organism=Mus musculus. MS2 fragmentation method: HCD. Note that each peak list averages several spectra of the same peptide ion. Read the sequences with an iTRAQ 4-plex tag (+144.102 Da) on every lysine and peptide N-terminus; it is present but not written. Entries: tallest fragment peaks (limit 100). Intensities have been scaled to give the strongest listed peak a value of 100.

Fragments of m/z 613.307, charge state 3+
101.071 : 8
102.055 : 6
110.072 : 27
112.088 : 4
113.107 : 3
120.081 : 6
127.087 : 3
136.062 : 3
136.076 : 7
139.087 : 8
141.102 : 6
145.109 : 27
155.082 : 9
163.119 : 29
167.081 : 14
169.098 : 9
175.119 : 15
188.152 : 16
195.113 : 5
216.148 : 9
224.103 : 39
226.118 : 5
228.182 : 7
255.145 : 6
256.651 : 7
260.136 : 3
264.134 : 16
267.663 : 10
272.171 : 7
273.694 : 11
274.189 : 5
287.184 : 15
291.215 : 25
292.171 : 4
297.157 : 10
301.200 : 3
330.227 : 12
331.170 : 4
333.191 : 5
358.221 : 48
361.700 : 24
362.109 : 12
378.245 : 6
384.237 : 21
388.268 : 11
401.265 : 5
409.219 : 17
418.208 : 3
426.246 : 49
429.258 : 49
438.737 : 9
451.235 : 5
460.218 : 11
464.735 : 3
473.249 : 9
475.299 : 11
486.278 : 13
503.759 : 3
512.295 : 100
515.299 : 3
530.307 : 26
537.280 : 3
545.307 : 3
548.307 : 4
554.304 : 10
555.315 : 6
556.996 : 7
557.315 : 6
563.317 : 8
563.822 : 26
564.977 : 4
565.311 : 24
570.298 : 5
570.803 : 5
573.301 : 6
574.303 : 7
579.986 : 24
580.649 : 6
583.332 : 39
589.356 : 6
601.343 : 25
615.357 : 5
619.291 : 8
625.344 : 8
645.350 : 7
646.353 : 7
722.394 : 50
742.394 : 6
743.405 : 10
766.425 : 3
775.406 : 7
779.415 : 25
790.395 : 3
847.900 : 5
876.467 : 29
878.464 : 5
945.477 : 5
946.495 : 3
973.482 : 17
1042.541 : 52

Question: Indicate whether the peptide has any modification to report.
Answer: The answer is yes: phosphorylation on S9.

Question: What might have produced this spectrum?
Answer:
#1 AAAATAPPS[Phospho]PGPAQPGPR	0.99

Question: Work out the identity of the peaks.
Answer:
imm. Q 101.07
imm. R-NH3 112.09
internal PG-CO 127.09
internal AP-CO 141.10
tag ion 145.11
internal PG 155.08
internal AP 169.10
y1 175.12
a1 188.15
internal PP 195.11
b1 216.15
internal QP 226.12
y2-NH3 255.15
y2 272.17
b2 287.18
internal PAQ 297.16
a3 330.23
b3 358.22
y7²⁺ 361.70
internal PPS[Phospho] 362.11
a4 401.27
y4-NH3 409.22
y4 426.25
b4 429.26
y9²⁺ 438.74
internal PGPAQ 451.24
y10-H3PO4²⁺ 473.25
b5-H2O 512.30
b5 530.31
y5-NH3 537.28
y5 554.30
y5 iso1 555.32
y12-H3PO4²⁺ 570.30
y12-H3PO4²⁺ iso1 570.80
precursor-H3PO4³⁺ 580.65
b6-H2O 583.33
b6 601.34
y12²⁺ 619.29
y6 625.34
y7 722.39
y8 779.42
y9 876.47
y11-H3PO4 1042.54

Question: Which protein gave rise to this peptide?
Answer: Sterile alpha motif domain-containing protein 1 (Samd1, D3YXK1), residues 142 to 159.

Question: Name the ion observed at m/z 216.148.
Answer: The annotation at m/z 216.148 is b1, which stands for the first residue (A), charge 1+.

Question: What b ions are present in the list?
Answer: b1, b2, b3, b4, b5 and b6.

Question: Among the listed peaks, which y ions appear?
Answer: y1, y2, y4, y5, y6, y7, y8, y9 and y12.